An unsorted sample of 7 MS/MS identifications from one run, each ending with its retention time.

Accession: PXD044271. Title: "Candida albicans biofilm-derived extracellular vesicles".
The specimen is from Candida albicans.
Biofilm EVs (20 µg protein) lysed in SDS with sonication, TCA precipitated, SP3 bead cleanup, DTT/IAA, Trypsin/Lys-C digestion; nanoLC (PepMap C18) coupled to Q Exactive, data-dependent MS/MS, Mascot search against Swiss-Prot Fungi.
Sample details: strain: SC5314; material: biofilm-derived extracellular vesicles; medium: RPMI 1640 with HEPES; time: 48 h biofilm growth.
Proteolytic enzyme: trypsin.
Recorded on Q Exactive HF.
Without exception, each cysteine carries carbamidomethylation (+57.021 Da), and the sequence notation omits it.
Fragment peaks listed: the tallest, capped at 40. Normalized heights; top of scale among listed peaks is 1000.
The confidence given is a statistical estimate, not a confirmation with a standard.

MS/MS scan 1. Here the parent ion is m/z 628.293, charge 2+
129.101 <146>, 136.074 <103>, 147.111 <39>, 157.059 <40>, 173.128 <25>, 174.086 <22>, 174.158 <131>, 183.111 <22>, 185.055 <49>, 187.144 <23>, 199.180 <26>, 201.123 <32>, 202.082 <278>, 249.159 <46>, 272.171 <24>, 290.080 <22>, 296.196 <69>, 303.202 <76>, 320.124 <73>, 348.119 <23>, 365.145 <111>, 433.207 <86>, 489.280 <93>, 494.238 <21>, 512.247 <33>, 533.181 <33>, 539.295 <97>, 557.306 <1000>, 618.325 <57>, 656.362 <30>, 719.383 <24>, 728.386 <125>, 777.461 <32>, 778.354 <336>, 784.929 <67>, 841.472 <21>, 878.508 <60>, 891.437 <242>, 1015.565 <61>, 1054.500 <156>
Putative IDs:
- SNYLCEWGVK [confident, 99%]
Assignments:
* 147.11 = y1+
* 303.20 = y3+
* 489.28 = y4+
* 618.33 = y5+
* 778.35 = y6+
* 891.44 = y7+
* 1054.50 = y8+
* 202.08 = b2+
* 365.15 = b3+
* 129.10 = y1-H2O+
* 185.06 = b2-NH3+
* 348.12 = b3-NH3+
* 174.09 = a2+
* 290.08 = int. CE
* 533.18 = int. CEWG
* 136.07 = imm. Y
RT (min): 54.5

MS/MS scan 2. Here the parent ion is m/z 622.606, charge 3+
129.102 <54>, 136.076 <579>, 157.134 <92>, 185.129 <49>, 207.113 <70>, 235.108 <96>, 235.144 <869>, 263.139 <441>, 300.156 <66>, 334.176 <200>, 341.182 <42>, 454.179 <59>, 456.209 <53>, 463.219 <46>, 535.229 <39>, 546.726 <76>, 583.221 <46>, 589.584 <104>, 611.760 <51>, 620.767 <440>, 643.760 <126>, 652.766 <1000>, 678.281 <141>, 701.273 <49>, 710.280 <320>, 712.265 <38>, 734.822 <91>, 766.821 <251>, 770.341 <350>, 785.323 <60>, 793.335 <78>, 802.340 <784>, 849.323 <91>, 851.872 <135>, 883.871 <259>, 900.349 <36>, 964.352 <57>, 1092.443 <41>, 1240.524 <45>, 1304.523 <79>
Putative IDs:
- VYAIDPDKDHEECM[Oxidation]K [confident, 99%]
Assignments:
* 454.18 = y3+
* 583.22 = y4+
* 712.27 = y5+
* 849.32 = y6+
* 964.35 = y7+
* 1092.44 = y8+
* 546.73 = y8++
* 1304.52 = y10+
* 652.77 = y10++
* 710.28 = y11++
* 766.82 = y12++
* 802.34 = y13++
* 535.23 = y13+++
* 883.87 = y14++
* 589.58 = y14+++
* 263.14 = b2+
* 334.18 = b3+
* 129.10 = y1-H2O+
* 785.32 = y6-CH4SO+
* 900.35 = y7-CH4SO+
* 1240.52 = y10-CH4SO+
* 620.77 = y10-CH4SO++
* 643.76 = y10-H2O++
* 678.28 = y11-CH4SO++
* 701.27 = y11-H2O++
* 734.82 = y12-CH4SO++
* 770.34 = y13-CH4SO++
* 793.34 = y13-H2O++
* 851.87 = y14-CH4SO++
* 235.14 = a2+
* 157.13 = int. AI-CO
* 185.13 = int. AI
* 207.11 = int. YA-CO
* 235.11 = int. YA
* 300.16 = int. AID
* 341.18 = int. PDK
* 456.21 = int. DPDK
* 463.22 = int. YAID
* 136.08 = imm. Y
RT (min): 33.0

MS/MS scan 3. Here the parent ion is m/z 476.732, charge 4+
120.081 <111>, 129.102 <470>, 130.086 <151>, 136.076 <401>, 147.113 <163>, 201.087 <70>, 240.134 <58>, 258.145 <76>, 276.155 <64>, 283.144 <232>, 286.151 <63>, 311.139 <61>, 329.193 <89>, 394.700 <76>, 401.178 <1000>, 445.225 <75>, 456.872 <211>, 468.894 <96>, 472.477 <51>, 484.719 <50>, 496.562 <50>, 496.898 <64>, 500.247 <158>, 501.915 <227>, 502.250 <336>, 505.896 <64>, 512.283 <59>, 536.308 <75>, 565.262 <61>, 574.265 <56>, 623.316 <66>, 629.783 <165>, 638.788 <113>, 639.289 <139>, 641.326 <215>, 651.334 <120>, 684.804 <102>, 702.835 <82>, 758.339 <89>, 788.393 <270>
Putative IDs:
- REDVKEEETHDFLEK [confident, 99%]
Assignments:
* 147.11 = y1+
* 276.16 = y2+
* 536.31 = y4+
* 651.33 = y5+
* 788.39 = y6+
* 394.70 = y6++
* 445.23 = y7++
* 574.27 = y9++
* 638.79 = y10++
* 702.84 = y11++
* 468.89 = y11+++
* 501.92 = y12+++
* 286.15 = b2+
* 401.18 = b3+
* 500.25 = b4+
* 684.80 = b11++
* 456.87 = b11+++
* 758.34 = b12++
* 505.90 = b12+++
* 129.10 = y1-H2O+
* 130.09 = y1-NH3+
* 258.15 = y2-H2O+
* 565.26 = y9-H2O++
* 629.78 = y10-H2O++
* 472.48 = p-NH3++++
* 120.08 = imm. F
* 502.25 = y12+++ isotope
* 639.29 = y10++ isotope
RT (min): 34.5

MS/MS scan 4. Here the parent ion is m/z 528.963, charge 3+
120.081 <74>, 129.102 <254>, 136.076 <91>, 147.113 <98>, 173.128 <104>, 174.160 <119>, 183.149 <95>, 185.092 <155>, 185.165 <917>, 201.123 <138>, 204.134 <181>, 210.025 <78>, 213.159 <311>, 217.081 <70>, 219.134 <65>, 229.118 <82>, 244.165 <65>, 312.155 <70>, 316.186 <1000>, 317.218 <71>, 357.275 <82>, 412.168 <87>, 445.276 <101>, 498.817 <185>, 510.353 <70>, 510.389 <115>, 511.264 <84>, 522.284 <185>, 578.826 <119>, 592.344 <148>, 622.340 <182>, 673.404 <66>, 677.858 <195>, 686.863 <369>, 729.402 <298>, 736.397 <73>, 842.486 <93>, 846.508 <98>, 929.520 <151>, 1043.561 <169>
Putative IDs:
- LVESINSIHFGALGK [confident, 99%]
Assignments:
* 147.11 = y1+
* 204.13 = y2+
* 317.22 = y3+
* 445.28 = y5+
* 592.34 = y6+
* 729.40 = y7+
* 842.49 = y8+
* 929.52 = y9+
* 1043.56 = y10+
* 522.28 = y10++
* 578.83 = y11++
* 622.34 = y12++
* 686.86 = y13++
* 736.40 = y14++
* 213.16 = b2+
* 129.10 = y1-H2O+
* 677.86 = y13-H2O++
* 185.17 = a2+
* 173.13 = int. SI-CO
* 201.12 = int. SI
* 217.08 = int. ES
* 229.12 = int. VE
* 120.08 = imm. F
RT (min): 56.2

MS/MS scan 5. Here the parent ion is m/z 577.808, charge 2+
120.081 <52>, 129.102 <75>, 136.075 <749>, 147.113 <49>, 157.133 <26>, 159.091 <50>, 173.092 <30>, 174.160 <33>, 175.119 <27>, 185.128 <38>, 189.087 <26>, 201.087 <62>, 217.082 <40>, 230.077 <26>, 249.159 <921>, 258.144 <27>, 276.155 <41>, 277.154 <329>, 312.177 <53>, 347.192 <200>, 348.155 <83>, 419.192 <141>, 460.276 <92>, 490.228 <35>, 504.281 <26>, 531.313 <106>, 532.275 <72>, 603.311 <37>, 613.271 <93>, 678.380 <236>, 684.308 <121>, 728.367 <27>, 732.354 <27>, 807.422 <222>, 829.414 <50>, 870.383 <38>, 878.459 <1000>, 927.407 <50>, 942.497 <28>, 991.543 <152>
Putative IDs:
- YLAEFAIAEK [confident, 99%]
Assignments:
* 147.11 = y1+
* 276.16 = y2+
* 347.19 = y3+
* 460.28 = y4+
* 531.31 = y5+
* 678.38 = y6+
* 807.42 = y7+
* 878.46 = y8+
* 991.54 = y9+
* 277.15 = b2+
* 129.10 = y1-H2O+
* 258.14 = y2-H2O+
* 249.16 = a2+
* 157.13 = int. LA-CO
* 173.09 = int. AE-CO
* 185.13 = int. LA
* 201.09 = int. AE
* 348.16 = int. AEF
* 419.19 = int. AEFA
* 120.08 = imm. F
* 136.08 = imm. Y
RT (min): 56.0

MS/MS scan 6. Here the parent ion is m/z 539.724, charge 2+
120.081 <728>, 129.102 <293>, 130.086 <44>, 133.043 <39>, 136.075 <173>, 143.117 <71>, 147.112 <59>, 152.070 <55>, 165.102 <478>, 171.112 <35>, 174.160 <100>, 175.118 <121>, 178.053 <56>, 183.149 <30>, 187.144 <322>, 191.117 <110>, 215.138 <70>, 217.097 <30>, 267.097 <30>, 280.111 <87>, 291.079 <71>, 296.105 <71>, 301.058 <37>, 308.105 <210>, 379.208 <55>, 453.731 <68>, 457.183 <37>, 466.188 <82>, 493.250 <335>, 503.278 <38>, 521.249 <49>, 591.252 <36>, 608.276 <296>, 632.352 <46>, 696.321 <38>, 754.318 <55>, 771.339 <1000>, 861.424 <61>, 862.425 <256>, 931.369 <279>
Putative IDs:
- FCYDNGFR [confident, 99%]
Assignments:
* 175.12 = y1+
* 379.21 = y3+
* 493.25 = y4+
* 608.28 = y5+
* 771.34 = y6+
* 931.37 = y7+
* 466.19 = y7++
* 308.11 = b2+
* 591.25 = y5-NH3+
* 754.32 = y6-NH3+
* 457.18 = y7-H2O++
* 280.11 = a2+
* 120.08 = imm. F
* 133.04 = imm. C(cam)
* 136.08 = imm. Y
RT (min): 45.3

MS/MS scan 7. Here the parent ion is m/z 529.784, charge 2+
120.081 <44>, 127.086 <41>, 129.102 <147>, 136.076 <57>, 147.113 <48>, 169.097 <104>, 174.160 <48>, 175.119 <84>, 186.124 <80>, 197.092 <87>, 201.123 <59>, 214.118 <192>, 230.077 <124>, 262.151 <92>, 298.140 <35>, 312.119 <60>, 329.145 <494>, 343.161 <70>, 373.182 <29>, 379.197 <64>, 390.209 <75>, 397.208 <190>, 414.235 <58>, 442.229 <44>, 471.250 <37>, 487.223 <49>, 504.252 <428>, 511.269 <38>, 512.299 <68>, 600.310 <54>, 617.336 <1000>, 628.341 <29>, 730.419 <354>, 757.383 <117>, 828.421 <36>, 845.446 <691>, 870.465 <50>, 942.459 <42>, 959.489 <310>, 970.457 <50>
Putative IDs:
- VNDILNQSR [confident, 99%]
Assignments:
* 175.12 = y1+
* 262.15 = y2+
* 390.21 = y3+
* 504.25 = y4+
* 617.34 = y5+
* 730.42 = y6+
* 845.45 = y7+
* 959.49 = y8+
* 214.12 = b2+
* 329.15 = b3+
* 442.23 = b4+
* 373.18 = y3-NH3+
* 487.22 = y4-NH3+
* 600.31 = y5-NH3+
* 828.42 = y7-NH3+
* 942.46 = y8-NH3+
* 197.09 = b2-NH3+
* 312.12 = b3-NH3+
* 186.12 = a2+
* 414.24 = a4+
* 230.08 = int. ND
* 343.16 = int. NDI
RT (min): 38.8